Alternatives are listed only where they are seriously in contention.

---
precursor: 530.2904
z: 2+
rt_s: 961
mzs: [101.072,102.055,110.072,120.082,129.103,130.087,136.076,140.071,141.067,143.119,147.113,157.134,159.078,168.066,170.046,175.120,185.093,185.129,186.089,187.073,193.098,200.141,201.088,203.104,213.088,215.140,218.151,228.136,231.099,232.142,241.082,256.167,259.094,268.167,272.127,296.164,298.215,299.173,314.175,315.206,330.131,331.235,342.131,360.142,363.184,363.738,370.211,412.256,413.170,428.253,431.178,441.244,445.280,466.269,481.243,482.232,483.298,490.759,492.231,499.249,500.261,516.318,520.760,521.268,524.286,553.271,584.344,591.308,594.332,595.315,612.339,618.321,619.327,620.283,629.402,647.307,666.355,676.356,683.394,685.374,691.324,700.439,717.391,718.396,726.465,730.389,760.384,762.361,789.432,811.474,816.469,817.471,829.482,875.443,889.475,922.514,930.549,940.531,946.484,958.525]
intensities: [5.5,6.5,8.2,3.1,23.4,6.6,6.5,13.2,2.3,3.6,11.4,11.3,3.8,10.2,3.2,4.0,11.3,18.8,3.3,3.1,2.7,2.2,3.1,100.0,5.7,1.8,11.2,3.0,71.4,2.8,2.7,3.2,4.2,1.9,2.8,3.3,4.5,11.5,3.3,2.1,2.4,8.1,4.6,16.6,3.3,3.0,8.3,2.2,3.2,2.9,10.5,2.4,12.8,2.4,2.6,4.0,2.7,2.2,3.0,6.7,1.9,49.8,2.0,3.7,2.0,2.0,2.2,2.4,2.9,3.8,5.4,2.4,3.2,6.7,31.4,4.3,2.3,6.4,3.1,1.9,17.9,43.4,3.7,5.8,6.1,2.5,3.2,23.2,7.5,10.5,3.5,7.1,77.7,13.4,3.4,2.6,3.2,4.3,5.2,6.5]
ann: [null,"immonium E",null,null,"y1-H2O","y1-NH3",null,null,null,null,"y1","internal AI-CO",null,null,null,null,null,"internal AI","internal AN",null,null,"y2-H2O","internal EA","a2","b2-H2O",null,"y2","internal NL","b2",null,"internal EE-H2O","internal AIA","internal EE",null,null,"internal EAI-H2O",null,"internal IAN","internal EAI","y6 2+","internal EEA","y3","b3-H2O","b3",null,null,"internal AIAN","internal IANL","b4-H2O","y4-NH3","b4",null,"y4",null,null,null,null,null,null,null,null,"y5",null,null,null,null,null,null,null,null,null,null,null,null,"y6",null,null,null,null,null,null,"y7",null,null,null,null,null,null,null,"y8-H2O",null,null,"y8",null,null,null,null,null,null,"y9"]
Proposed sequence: TEEAIANLAK
Reliability: 99%
Modifications: none
Elemental formula: C45H78N12O17
Precursor mass error: +5.1 ppm
Bond coverage: 9 of 9
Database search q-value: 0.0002
Measured neutral mass: 1058.566 Da
Order not fixed by the main ion series: none

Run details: Sample species: Acididesulfobacillus acetoxydans. The sample: strain: DSM 29876; material: cells; medium: anoxic basal medium with glycerol and yeast extract; time: mid-exponential phase; treatment: nitrate as electron acceptor (20 mM nitrate). Peptides were generated by digestion with trypsin. The instrument was Orbitrap Exploris 480, and the fragmentation method was HCD.